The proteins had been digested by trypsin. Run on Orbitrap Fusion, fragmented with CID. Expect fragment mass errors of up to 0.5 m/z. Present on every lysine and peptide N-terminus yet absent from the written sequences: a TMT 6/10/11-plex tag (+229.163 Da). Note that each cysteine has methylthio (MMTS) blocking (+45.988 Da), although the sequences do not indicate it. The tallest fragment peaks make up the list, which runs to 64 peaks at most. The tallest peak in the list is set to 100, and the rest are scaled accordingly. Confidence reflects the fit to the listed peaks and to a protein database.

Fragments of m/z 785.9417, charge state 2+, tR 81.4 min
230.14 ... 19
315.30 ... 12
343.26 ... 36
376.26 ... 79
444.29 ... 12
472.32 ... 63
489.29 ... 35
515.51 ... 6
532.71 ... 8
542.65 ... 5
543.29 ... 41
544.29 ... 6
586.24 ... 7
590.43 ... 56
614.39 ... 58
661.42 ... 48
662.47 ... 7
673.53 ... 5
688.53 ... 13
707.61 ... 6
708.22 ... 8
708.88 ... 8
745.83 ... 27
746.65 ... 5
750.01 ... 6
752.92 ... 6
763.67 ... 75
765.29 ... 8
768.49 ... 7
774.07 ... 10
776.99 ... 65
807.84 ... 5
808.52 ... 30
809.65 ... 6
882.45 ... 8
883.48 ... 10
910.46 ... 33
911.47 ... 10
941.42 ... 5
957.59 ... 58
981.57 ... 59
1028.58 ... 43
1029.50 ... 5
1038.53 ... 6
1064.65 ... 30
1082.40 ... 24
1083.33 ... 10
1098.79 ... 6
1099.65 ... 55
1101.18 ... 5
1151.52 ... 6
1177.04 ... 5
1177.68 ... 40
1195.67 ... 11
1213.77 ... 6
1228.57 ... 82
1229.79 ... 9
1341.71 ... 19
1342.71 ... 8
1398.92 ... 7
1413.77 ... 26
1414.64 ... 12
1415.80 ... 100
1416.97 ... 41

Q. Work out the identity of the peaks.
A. a1 = 315.30; b1 = 343.26; y1 = 376.26; a2 = 444.29; b2 = 472.32; y2 = 489.29; b3 = 543.29; b3 M+1 = 544.29; y3 = 590.43; b4 = 614.39; y4 = 661.42; y4 M+1 = 662.47; precursor-H2O^2 = 776.99; y5 = 808.52; y5 M+1 = 809.65; a6 = 882.45; b6 = 910.46; b6 M+1 = 911.47; y6 = 957.59; b7 = 981.57; y7 = 1028.58; y7 M+1 = 1029.50; b8-H2O = 1064.65; b8 = 1082.40; b8 M+1 = 1083.33; y8 = 1099.65; b9-H2O = 1177.68; b9 = 1195.67; y9 = 1228.57

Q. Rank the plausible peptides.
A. IEAACFATIK
ID confidence: 0.99

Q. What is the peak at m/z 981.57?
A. At m/z 981.57: b7, corresponding to the first 7 residues (IEAACFA), charge 1+.

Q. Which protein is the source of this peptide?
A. Isocitrate dehydrogenase [NAD] subunit alpha, mitochondrial (IDH3A, P50213), residues 327 to 336.

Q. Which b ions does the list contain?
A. b1, b2, b3, b4, b6, b7, b8 and b9.

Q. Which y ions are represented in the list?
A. y1, y2, y3, y4, y5, y6, y7, y8 and y9.